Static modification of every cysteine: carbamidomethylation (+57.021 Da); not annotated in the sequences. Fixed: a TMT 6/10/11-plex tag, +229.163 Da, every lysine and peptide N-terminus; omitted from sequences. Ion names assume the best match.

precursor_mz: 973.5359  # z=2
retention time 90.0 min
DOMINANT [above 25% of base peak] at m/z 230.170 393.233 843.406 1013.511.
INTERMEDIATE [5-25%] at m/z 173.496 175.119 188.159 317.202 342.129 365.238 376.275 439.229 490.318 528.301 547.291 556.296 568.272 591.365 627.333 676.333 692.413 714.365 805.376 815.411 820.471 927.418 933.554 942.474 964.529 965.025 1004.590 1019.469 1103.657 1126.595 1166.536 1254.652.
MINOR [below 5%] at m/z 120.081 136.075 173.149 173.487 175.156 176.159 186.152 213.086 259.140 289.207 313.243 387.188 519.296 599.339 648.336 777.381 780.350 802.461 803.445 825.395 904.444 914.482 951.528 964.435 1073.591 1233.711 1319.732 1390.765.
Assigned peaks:
376.275	y1 +K
490.318	y2 +N
591.365	y3 +T
692.413	y4 +T
820.471	y5 +Q
933.554	y6 +I
1004.590	y7 +A
1103.657	y8 +V
1319.732	y10 +SE
1390.765	y11 +A
393.233	b1 +Y
556.296	b2 +Y
627.333	b3 +A
714.365	b4 +S
843.406	b5 +E
942.474	b6 +V
1013.511	b7 +A
1126.595	b8 +I
1254.652	b9 +Q
802.461	y5-H2O
803.445	y5-NH3
825.395	b5-H2O
365.238	a1
528.301	a2
599.339	a3
815.411	a5
914.482	a6
964.529	prec-H2O++
965.025	prec-NH3++
387.188	internal-ASEV
136.075	imm. Y
230.170	cleaved tag
Rank 1: YYASEVAIQTTNK
Conf.: 99%
Modifications: only the fixed ones
Theoretical neutral mass: 1945.0562 Da
Error: +0.5 ppm
Explained intensity: 70%
Backbone bonds with an ion: 12 of 12
Residues the ladder does not order: none
Another precursor seems to contribute: STEEEVDFPDEYTR (2+), giving y1 175.119, y3 439.229, b3 547.291, y4 568.272, b4 676.333, y6 780.350, b5 805.376, b6 904.444, y7 927.418, b7 1019.469, b8 1166.536

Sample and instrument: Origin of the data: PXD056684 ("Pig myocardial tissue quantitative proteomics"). Material from Sus scrofa domesticus was analysed. Recorded for this sample: strain: Large White; material: myocardial tissue. Digestion was done with trypsin. How were the spectra acquired? On Orbitrap Fusion, using HCD.